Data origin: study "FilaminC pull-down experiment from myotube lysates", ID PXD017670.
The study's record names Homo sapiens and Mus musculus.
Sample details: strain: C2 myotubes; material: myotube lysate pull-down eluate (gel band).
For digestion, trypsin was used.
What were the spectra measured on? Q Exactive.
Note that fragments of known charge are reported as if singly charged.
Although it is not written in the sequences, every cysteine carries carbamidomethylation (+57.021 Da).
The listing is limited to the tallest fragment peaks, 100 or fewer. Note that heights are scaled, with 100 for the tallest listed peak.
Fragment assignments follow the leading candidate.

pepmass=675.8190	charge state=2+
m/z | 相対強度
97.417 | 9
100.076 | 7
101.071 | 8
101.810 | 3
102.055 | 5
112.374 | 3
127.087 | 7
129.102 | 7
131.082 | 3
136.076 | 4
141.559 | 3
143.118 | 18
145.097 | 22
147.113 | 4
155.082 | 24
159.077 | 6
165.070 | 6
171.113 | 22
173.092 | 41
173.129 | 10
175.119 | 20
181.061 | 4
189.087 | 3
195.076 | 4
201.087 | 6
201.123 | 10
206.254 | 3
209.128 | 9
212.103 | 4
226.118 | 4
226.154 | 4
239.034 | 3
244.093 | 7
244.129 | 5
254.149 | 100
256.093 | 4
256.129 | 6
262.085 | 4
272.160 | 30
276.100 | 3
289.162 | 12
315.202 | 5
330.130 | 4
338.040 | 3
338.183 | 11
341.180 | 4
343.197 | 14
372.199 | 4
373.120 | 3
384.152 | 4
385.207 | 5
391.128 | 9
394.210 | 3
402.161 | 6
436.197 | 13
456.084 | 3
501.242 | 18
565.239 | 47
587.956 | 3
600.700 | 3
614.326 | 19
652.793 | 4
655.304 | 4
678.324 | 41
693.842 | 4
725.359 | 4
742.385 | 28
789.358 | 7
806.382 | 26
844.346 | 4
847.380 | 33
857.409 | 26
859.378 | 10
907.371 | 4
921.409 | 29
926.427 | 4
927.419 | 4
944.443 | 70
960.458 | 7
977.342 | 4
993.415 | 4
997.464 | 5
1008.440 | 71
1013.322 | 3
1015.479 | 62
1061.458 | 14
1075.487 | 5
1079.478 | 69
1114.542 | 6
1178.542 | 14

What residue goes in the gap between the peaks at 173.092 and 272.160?
The gap comes to 99.068. The residue that fits is valine (V), residue mass 99.068.

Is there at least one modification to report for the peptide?
Yes. The peptide carries the following: oxidation on M10.

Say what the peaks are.
- immonium Q, 101.071
- immonium E, 102.055
- internal-AS-CO, 131.082
- internal-VA-CO, 143.118
- a2, 145.097
- b2-H2O, 155.082
- internal-AS, 159.077
- internal-VA, 171.113
- b2, 173.092
- internal-TV-CO, 173.129
- y1, 175.119
- internal-TV, 201.123
- internal-DQ, 244.093
- b3-H2O, 254.149
- internal-M[Oxidation]N, 262.085
- b3, 272.160
- y2, 289.162
- a4, 315.202
- b4, 343.197
- y3-CH4SO, 372.199
- internal-EM[Oxidation]N-H2O, 373.120
- internal-EM[Oxidation]N, 391.128
- internal-ASDQ, 402.161
- y3, 436.197
- y4-CH4SO, 501.242
- y4, 565.239
- y5-CH4SO, 614.326
- b7-H2O, 655.304
- y5, 678.324
- y6-CH4SO, 742.385
- y6-NH3, 789.358
- y6, 806.382
- y7-CH4SO, 857.409
- y7, 921.409
- y8-CH4SO, 944.443
- y8, 1008.440
- y9-CH4SO, 1015.479
- y9-H2O, 1061.458
- y9, 1079.478
- y10-CH4SO, 1114.542
- y10, 1178.542

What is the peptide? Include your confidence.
{"ATVASDQIEM[Oxidation]NR": 0.99}